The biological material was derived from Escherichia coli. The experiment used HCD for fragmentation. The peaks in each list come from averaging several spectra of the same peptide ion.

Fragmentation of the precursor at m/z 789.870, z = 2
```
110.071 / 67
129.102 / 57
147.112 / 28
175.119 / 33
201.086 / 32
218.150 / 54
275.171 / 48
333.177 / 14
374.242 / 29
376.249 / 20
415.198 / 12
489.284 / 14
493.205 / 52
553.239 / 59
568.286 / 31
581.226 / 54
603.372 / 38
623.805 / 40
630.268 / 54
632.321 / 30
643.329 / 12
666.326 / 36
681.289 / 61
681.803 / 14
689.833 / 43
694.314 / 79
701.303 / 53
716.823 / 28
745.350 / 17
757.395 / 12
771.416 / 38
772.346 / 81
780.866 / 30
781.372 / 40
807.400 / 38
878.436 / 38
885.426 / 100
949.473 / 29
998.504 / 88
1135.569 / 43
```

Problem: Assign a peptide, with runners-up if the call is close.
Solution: AEDQHLLAAHC[Carbamidomethyl]DAK 99%

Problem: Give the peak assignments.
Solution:
110.071  immonium H
129.102  y1-H2O
147.112  y1
201.086  b2
218.150  y2
333.177  y3
493.205  y4
553.239  a5
568.286  y10^2
581.226  b5
630.268  y5
632.321  y11^2
666.326  a6
681.289  b12^2
689.833  y12^2
694.314  b6
701.303  y6
716.823  b13^2
745.350  y13-H2O^2
772.346  y7
780.866  prec-H2O^2
781.372  prec-NH3^2
807.400  b7
878.436  b8
885.426  y8
949.473  b9
998.504  y9
1135.569  y10

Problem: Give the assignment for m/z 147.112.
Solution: Ion y1 is the peak at m/z 147.112: the last residue (K), charge 1+.

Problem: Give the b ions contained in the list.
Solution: b2, b5, b6, b7, b8, b9, b12 and b13.